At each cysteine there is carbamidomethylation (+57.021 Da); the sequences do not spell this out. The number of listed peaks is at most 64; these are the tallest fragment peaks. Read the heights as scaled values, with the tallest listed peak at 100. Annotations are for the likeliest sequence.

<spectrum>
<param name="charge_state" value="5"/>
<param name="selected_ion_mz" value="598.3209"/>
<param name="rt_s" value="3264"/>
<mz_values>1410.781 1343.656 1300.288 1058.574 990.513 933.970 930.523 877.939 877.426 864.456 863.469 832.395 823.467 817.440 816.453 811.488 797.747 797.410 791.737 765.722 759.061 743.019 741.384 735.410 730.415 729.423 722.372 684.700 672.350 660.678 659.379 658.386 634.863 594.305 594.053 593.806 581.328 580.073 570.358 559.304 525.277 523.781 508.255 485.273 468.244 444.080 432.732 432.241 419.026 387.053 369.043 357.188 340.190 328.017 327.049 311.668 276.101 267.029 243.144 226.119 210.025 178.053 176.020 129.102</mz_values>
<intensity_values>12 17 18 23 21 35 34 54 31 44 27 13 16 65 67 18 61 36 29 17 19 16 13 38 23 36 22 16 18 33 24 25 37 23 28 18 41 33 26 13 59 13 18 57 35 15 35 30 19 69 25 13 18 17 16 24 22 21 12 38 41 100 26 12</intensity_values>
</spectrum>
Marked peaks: 581.328 y5 | 559.304 y10²⁺ | 672.350 y12²⁺ | 877.426 y15²⁺ | 933.970 y16²⁺ | 990.513 y17²⁺ | 660.678 y17³⁺ | 722.372 y19³⁺ | 797.410 y21³⁺ | 485.273 b4 | 243.144 b4²⁺ | 823.467 b7 | 129.102 y1-H2O | 468.244 b4-NH3 | 797.747 y21³⁺ M+1
Suggested sequence: KEINIPQNALISWHPEHANTLYITGK (0.90)
Formula: C136H211N37O39
Backbone bonds with an ion: 9 of 25
From protein: Elongator complex protein 1 (elp1, O59704)
Position in protein: 338-363
Observed mass: 2986.568 Da

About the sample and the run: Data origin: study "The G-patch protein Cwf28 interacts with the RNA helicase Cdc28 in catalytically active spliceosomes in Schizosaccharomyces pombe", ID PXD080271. The sample under study is from Schizosaccharomyces pombe. Protein cleavage by trypsin. The fragmentation method was HCD, and the measurements were made on LTQ Orbitrap Elite.